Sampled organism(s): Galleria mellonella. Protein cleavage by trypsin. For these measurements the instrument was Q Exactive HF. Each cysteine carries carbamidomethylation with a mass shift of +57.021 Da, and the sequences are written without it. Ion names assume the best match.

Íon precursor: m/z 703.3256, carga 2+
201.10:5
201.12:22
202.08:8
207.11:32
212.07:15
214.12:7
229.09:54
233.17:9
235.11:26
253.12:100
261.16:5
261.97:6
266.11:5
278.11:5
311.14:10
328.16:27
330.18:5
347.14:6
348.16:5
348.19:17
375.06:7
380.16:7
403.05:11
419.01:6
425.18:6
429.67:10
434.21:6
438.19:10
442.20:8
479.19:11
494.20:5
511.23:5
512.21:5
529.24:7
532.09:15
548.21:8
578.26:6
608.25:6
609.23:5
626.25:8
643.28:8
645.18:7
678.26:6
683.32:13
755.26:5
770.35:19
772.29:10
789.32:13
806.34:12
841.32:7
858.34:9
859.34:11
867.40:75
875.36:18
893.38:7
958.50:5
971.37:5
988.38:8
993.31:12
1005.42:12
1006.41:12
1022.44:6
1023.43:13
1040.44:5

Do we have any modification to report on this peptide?
No, none.

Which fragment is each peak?
y(2) +SF (253.12); b(2) +NN (229.09); b(3) +V (328.16); b(4) +N (442.20); b(5) +S (529.24); b(6) +N (643.28); b(7) +Y (806.34); b(8) +S (893.38); b(9) +F (1040.44); y(2)-H2O (235.11); y(3)-H2O (348.19); b(2)-NH3 (212.07); b(3)-NH3 (311.14); b(4)-NH3 (425.18); b(5)-H2O (511.23); b(5)-NH3 (512.21); b(6)-NH3 (626.25); b(7)-NH3 (789.32); b(8)-H2O (875.36); b(9)-H2O (1022.44); a(2) (201.10); internal LS (201.12); internal NS (202.08); internal NV (214.12); internal FL-CO (233.17); internal FL (261.16); internal NY (278.11); internal NSNY (479.19)

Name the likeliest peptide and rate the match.
NNVNSNYSFLSF
Confidence: 99%

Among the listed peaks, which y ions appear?
y2.

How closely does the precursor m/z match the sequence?
Using the theoretical m/z of 703.3228, one obtains an error of +4.0 ppm.